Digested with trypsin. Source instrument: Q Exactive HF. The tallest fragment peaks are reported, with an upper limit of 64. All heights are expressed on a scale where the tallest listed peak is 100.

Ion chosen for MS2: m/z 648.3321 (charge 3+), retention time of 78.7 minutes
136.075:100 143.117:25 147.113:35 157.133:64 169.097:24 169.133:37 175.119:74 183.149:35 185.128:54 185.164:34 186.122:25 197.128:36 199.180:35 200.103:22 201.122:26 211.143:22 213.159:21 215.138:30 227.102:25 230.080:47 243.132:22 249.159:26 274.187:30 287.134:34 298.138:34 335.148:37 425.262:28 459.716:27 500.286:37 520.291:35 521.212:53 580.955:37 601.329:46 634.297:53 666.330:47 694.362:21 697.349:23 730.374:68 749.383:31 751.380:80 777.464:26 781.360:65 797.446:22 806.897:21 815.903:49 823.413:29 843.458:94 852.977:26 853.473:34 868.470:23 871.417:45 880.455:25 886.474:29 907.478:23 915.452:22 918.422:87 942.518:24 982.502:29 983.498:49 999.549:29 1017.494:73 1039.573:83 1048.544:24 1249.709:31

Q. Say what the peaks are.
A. y(7)+ = 918.422, y(13)++ = 751.380, y(1)+ = 175.119, y(8)+ = 1017.494, y(6)+ = 781.360, a(2)+ = 157.133, b(2)+ = 185.128, y(4)+ = 521.212, y(5)+ = 634.297, y(14)++ = 815.903, y(11)++ = 666.330, y(15)-NH3++ = 871.417, y(2)+ = 335.148, y(7)++ = 459.716, y(16)++ = 915.452, y(14)-H2O++ = 806.897

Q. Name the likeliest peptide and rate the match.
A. LAQEGLNSIVHFIGEC(+57.02)R [firm]

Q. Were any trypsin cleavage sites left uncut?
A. Count: 0.

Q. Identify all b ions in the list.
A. b2.

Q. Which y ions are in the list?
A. y1, y2, y4, y5, y6, y7, y8, y11, y13, y14 and y16.